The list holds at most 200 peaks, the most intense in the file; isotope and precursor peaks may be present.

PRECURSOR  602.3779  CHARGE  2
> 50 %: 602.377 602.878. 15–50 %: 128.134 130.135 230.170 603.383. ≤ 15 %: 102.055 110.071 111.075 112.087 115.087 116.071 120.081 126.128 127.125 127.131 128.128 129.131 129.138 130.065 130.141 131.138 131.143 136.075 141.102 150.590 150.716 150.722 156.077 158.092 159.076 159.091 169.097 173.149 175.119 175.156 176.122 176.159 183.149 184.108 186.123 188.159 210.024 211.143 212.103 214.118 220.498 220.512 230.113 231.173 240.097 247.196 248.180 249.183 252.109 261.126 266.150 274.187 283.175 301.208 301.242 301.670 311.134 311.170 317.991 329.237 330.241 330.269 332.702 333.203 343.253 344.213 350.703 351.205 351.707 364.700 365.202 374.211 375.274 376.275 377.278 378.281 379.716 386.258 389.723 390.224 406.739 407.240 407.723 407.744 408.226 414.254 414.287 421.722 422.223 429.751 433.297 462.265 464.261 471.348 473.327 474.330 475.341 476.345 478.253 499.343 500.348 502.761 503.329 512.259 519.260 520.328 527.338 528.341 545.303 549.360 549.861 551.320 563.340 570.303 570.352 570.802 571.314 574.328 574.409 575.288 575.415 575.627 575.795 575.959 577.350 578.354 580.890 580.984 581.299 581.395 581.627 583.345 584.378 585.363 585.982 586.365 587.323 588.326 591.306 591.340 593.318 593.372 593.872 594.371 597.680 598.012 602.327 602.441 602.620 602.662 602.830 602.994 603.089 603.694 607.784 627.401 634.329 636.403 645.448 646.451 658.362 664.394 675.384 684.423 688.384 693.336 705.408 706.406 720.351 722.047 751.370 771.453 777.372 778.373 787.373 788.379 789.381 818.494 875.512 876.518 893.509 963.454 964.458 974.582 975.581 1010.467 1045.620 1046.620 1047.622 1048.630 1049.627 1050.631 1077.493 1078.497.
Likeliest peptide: (+229.16)-VGLQGSGK(+229.16)
Estimated probability: 99%
Modifications: a TMT 6/10/11-plex tag on the N-terminus and a TMT 6/10/11-plex tag on K8
Theoretical neutral mass: 1202.7389 Da
Precursor mass error: +2.0 ppm
Matched intensity: 46%
Cleavages seen: 7 of 7
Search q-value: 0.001
Protein match: Signal recognition particle protein (ffh, A0A6P1ZKA0)
Location: 106-113
Species: Oceanidesulfovibrio marinus
Neutral mass: 1202.741 Da
Fragment matches: 126.13 [reporter] | 127.13 [reporter] | 127.13 [reporter] | 128.13 [reporter] | 128.13 [reporter] | 129.13 [reporter] | 129.14 [reporter] | 130.14 [reporter] | 130.14 [reporter] | 131.14 [reporter] | 131.14 [reporter] | 230.17 [intact tag] | 231.17 [intact tag isotope] | 301.24 [a1] | 329.24 [b1] | 330.24 [b1 isotope] | 376.28 [y1] | 377.28 [y1 isotope] | 378.28 [y1 2nd isotope] | 386.26 [b2] | 429.75 [y7-NH3++] | 433.30 [y2] | 471.35 [a3] | 499.34 [b3] | 500.35 [b3 isotope] | 520.33 [y3] | 577.35 [y4] | 578.35 [y4 isotope] | 593.37 [parent-H2O++] | 602.38 [parent++] | 627.40 [b4] | 684.42 [b5] | 688.38 [y5-NH3] | 705.41 [y5] | 706.41 [y5 isotope] | 771.45 [b6] | 818.49 [y6] | 875.51 [y7] | 876.52 [y7 isotope]

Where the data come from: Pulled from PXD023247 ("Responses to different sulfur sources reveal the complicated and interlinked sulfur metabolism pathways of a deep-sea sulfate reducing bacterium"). Source species: Oceanidesulfovibrio marinus. Sample conditions: run type: fraction series; strain: CS1; material: cells. The peptides come from proteins digested with trypsin. These are HCD spectra acquired on Q Exactive Plus.